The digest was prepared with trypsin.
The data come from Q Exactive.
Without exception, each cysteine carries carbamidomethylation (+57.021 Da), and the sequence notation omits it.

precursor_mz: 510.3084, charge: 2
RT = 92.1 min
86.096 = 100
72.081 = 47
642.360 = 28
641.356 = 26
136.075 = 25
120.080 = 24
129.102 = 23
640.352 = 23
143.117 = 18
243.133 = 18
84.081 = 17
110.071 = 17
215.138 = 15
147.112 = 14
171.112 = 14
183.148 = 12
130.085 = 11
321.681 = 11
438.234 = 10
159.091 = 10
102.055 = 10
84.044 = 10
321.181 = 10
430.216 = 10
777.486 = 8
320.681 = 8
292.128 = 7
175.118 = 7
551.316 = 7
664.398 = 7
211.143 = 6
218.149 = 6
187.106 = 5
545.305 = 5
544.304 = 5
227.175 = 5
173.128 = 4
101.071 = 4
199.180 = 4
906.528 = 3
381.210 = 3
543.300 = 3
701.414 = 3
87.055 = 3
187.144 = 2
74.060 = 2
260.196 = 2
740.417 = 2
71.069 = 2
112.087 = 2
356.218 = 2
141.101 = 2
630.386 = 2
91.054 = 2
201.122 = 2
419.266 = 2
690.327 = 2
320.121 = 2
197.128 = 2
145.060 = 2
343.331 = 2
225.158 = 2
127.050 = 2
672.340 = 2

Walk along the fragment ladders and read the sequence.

Precursor neutral mass is 1018.602 Da (m/z 510.3084, charge state 2+).

Take water plus a proton (19.018) as the start and read the y series from the C-terminus:
y1 147.112: +128.094 = K
y2 218.149: +71.037 = A
y3 381.210: +163.061 = Y
y4 438.234: +57.024 = G
y5 551.316: +113.082 = L/I
y6 664.398: +113.082 = L/I
y7 777.486: +113.088 = L/I
y8 906.528: +129.042 = E
Interval from the last y ion to the full peptide (MH+): 113.08 = L/I

Starting from a proton (1.007), the b series reads from the N-terminus:
b2 243.133: +242.126 = a gap, perhaps E + L/I, or K + N
b3 356.218: +113.085 = L/I

The matching peptide is IEILLGYAK; 1018.606 Da is its calculated mass. The mass differences alone cannot distinguish L from I.

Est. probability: 0.99
Peak assignments: immonium E-H2O = 84.044; immonium K-NH3 = 84.081; immonium L/I = 86.096; immonium E = 102.055; y1-H2O+ = 129.102; y1-NH3+ = 130.085; immonium Y = 136.075; y1+ = 147.112; y2-NH3+ = 201.122; a2+ = 215.138; y2+ = 218.149; b2+ = 243.133; int(GYA) = 292.128; b3+ = 356.218; y3+ = 381.210; y4+ = 438.234; y5+ = 551.316; y6+ = 664.398; y7+ = 777.486; y8+ = 906.528